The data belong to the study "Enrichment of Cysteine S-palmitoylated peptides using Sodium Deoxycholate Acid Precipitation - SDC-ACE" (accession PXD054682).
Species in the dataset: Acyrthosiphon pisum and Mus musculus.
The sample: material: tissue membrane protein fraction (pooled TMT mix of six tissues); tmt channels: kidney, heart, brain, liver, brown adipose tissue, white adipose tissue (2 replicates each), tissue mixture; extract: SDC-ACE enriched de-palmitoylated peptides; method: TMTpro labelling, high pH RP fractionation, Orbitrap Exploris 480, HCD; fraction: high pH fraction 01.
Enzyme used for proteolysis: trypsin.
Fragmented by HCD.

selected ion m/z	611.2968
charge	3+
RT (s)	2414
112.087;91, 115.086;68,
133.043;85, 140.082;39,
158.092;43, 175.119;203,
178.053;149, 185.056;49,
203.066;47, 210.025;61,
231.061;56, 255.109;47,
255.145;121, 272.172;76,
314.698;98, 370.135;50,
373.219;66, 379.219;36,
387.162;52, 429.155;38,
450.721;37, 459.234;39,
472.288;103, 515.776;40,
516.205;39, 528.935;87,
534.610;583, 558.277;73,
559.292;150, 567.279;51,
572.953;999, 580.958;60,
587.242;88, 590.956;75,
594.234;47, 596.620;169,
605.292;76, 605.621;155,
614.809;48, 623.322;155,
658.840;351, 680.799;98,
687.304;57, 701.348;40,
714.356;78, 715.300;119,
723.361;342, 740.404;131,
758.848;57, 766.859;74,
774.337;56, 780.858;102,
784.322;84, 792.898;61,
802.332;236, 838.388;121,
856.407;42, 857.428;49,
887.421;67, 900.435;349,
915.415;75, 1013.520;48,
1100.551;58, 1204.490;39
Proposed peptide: DDREAQSIC(cam)ERVTPR
Reliability: 99%
Close rivals: none close
Modified residues: carbamidomethylation on C9
Precursor mass error: +2.4 ppm
Neutral mass: 1830.869 Da
Order not shown by the fragments: none
Assigned peaks: y1 175.12; y2 272.17; y3 373.22; y4 472.29; y5²⁺ 314.70; y6²⁺ 379.22; y7²⁺ 459.23; y8²⁺ 515.78; y9²⁺ 559.29; y10²⁺ 623.32; y11²⁺ 658.84; y12²⁺ 723.36; y13³⁺ 534.61; y14³⁺ 572.95; b2 231.06; b3 387.16; b4 516.21; b5 587.24; b6 715.30; b7 802.33; b8 915.42; b10 1204.49; b11²⁺ 680.80; b13²⁺ 780.86; y1-NH3 158.09; y2-NH3 255.15; y6-NH3 740.40; y7-NH3 900.44; y7-NH3²⁺ 450.72; y8-NH3 1013.52; y9-NH3 1100.55; y10-NH3²⁺ 614.81; y12-H2O²⁺ 714.36; y13-NH3²⁺ 792.90; b3-NH3 370.14; b7-H2O 784.32; b10-NH3²⁺ 594.23; a2 203.07; a6 687.30; a7 774.34; a8 887.42; precursor-H2O³⁺ 605.29; precursor-NH3³⁺ 605.62; Imm-R-NH3 112.09; Imm-C(cam) 133.04